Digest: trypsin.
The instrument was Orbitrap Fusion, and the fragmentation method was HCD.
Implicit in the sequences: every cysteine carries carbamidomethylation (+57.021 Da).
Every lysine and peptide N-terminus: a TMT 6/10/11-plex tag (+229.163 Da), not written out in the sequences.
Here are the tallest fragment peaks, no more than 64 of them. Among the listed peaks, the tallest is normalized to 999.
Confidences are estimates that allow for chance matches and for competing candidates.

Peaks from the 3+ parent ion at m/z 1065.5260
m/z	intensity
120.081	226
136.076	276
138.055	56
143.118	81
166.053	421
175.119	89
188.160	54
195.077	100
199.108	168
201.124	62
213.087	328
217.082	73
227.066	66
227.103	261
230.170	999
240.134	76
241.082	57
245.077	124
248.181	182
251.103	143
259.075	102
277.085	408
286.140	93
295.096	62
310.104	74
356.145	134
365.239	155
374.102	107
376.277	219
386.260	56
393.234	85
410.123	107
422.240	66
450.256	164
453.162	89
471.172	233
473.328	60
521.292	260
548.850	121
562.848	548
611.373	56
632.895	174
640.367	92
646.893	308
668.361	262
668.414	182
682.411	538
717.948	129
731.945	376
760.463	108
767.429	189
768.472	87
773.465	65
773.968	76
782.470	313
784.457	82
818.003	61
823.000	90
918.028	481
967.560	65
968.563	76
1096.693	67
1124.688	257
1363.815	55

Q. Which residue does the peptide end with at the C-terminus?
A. Methionine (M).

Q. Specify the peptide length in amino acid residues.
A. Residues: 25.

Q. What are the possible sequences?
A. YGAFVKPAAVTVGDFPEEDYGLDEM[Oxidation]
Conf.: 99%

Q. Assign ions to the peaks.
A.
- 120.081: imm(F)
- 136.076: imm(Y)
- 166.053: y1
- 199.108: PE-CO internal
- 201.124: VT internal
- 217.082: ED-CO internal
- 227.066: ED-H2O internal
- 227.103: PE internal
- 230.170: whole tag
- 240.134: PAA internal
- 245.077: ED internal
- 277.085: y2-H2O
- 286.140: GLD internal
- 295.096: y2
- 356.145: PEE internal
- 365.239: a1
- 393.234: b1
- 410.123: y3
- 450.256: b2
- 471.172: PEED internal
- 521.292: b3
- 562.848: b6++
- 611.373: b7++
- 640.367: a4
- 646.893: b8++
- 668.361: b4
- 682.411: b9++
- 731.945: b10++
- 767.429: b5
- 773.465: b11-H2O++
- 773.968: b11-H2O++ M+1
- 782.470: b11++
- 823.000: b12-H2O++
- 918.028: b14++
- 1096.693: a6
- 1124.688: b6
- 1363.815: b9